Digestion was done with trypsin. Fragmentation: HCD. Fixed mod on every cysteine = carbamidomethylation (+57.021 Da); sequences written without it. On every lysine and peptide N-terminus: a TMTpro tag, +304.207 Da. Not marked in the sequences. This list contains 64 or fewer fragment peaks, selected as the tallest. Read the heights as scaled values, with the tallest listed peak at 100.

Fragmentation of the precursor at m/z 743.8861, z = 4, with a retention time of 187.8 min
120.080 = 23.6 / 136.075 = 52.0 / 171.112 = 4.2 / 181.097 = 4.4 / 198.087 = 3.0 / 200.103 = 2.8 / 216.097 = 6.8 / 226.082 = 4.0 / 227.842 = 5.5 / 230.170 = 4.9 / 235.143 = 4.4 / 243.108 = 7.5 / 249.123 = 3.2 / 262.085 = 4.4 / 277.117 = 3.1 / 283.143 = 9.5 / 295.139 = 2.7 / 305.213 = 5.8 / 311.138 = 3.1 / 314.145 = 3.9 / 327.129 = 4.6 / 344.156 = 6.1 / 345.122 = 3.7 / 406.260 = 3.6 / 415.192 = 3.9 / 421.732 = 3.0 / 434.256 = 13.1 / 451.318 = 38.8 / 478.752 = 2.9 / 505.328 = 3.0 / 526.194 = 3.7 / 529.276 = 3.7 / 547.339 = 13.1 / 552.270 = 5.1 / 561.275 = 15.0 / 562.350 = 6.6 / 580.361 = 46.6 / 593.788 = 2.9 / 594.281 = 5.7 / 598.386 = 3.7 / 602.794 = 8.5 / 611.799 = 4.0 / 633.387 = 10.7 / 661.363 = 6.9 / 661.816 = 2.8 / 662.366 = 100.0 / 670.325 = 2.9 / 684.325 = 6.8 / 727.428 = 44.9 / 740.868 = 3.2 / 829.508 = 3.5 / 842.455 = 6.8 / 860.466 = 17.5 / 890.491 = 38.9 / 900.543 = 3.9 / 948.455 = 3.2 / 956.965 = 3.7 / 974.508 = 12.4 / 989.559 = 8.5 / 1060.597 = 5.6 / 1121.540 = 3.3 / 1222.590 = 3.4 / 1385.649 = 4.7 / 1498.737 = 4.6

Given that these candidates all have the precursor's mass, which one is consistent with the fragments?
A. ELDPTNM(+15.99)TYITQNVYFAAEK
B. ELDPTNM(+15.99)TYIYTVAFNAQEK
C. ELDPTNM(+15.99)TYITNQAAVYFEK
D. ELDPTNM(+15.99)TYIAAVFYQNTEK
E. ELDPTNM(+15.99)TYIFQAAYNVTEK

C: ELDPTNM(+15.99)TYITNQAAVYFEK. b and y ion matches: 11 for A, 11 for B, 15 for C, 11 for D and 11 for E.

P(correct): 99%
Annotation: y1 = 451.318; y2 = 580.361; y3 = 727.428; y4 = 890.491; y5 = 989.559; y6 = 1060.597; b1 = 434.256; b2 = 547.339; b3 = 662.366; b5 = 860.466; b6 = 974.508; b7 = 1121.540; b8 = 1222.590; b9 = 1385.649; b10 = 1498.737; y2-H2O = 562.350; b5-H2O = 842.455; a1 = 406.260; internal-AV = 171.112; internal-TN-H2O = 198.087; internal-QA = 200.103; internal-TN = 216.097; internal-NQ = 243.108; internal-FE-CO = 249.123; internal-NM(+15.99) = 262.085; internal-FE = 277.117; internal-YF-CO = 283.143; internal-YF = 311.138; internal-NQA = 314.145; internal-TNQ = 344.156; internal-TNQA = 415.192; internal-NM(+15.99)TY = 526.194; imm F = 120.080; imm Y = 136.075; whole tag = 305.213